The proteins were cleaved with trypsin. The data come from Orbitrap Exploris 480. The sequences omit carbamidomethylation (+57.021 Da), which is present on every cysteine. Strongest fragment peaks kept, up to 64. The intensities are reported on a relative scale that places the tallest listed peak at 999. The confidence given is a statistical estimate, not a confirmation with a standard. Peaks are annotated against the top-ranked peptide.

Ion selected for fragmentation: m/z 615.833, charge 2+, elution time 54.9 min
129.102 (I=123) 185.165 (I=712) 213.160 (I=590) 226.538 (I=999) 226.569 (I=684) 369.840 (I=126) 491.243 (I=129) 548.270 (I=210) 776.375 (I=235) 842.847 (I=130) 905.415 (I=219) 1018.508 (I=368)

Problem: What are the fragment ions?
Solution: 491.243 is y4, 548.270 is y5, 776.375 is y7, 905.415 is y8, 1018.508 is y9, 213.160 is b2, 129.102 is y1-H2O, 185.165 is a2

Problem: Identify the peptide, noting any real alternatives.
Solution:
- VLLELDGTENK - high

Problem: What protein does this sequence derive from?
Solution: Enolase (eno, A0A172T428, Fervidobacterium pennivorans), residues 94 to 104; it is shared, with other genes numbering 1.

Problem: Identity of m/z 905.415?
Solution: m/z 905.415 represents y8, namely the last 8 residues (ELDGTENK), charge 1+.

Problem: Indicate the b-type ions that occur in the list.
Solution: b2.